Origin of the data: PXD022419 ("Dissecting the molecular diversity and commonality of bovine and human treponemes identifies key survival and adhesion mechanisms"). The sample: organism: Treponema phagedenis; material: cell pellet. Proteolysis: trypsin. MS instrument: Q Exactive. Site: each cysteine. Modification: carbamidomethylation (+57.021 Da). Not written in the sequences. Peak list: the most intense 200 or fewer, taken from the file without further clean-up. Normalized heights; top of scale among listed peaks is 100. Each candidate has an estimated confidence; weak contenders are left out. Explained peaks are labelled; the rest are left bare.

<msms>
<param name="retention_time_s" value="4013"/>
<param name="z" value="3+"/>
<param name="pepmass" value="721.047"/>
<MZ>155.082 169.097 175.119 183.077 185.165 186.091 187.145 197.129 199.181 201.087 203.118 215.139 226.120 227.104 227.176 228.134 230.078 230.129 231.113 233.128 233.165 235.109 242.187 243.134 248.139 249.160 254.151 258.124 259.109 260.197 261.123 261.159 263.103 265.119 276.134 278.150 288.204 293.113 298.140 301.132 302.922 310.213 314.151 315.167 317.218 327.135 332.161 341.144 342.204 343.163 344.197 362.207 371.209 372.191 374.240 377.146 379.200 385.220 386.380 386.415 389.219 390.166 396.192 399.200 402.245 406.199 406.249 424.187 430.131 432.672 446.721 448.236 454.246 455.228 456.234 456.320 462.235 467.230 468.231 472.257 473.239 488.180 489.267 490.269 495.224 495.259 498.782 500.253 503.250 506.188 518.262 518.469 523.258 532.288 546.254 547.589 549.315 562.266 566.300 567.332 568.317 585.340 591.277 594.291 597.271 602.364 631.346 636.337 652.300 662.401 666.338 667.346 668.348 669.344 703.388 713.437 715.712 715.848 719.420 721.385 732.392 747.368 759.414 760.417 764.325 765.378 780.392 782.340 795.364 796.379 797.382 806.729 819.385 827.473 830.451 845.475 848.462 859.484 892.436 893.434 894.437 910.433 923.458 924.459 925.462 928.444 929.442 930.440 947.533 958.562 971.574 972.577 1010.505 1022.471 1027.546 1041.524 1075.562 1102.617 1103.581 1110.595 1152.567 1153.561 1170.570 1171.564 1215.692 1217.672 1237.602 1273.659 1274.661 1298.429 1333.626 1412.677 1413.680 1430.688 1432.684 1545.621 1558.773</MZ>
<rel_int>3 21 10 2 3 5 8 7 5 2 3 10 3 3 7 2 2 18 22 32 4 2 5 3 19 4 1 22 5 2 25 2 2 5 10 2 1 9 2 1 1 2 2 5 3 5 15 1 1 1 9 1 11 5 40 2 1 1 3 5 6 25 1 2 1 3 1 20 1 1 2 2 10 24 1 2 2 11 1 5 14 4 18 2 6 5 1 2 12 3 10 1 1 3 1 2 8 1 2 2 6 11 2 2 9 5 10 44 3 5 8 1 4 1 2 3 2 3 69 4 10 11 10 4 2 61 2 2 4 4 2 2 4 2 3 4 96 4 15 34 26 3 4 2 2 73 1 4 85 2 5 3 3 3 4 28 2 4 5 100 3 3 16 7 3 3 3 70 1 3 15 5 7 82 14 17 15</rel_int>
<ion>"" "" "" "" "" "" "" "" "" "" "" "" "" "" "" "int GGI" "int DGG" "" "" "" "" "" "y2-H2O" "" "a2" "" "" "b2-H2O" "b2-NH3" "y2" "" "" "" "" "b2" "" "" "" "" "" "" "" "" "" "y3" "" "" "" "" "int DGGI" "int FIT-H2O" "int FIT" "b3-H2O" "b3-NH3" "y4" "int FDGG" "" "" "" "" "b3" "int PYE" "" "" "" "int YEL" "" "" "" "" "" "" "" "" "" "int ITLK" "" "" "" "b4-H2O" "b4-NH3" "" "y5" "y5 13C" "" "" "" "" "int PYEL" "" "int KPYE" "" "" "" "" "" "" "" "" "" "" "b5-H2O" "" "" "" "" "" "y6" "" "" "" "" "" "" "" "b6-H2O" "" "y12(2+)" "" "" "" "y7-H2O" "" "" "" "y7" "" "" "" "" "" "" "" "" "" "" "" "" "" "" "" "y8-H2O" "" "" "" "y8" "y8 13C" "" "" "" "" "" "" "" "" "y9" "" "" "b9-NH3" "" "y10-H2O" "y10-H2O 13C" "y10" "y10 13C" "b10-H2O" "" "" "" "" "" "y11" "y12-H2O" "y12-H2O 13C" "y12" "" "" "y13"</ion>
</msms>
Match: QFITLKPYELYEFDGGIK (firm)
Formula: C104H153N21O29
Explained intensity: 37%
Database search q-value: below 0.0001
Observed mass: 2160.119 Da
Order not shown by the fragments: Q1-F2, T4-L5, I17-K18